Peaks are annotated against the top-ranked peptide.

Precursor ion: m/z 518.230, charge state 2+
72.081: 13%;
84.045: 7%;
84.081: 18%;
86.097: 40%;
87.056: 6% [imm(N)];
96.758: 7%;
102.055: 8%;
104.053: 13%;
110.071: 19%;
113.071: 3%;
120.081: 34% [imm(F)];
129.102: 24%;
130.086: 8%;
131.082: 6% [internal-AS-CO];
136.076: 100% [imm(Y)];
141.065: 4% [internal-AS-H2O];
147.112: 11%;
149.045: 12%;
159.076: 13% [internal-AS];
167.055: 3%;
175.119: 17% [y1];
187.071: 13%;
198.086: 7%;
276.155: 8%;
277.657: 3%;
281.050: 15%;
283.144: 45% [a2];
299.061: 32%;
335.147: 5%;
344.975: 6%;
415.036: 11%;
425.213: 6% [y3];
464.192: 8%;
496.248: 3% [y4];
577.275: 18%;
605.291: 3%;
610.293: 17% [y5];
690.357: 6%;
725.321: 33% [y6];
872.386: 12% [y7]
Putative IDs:
- YFDNASYR [0.99]
Modifications: none; Chemical formula: C47H62N12O15; Bonds covered: 6 of 7; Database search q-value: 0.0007; Source protein: Transketolase (TRIADDRAFT_37809, B3S0U4); Residues: 142-149

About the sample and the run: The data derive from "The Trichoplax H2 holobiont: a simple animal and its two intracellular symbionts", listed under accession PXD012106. This sample is of Trichoplax sp. H2 origin. Digestion of the proteins employed trypsin. Spectra from Q Exactive, fragmentation method HCD.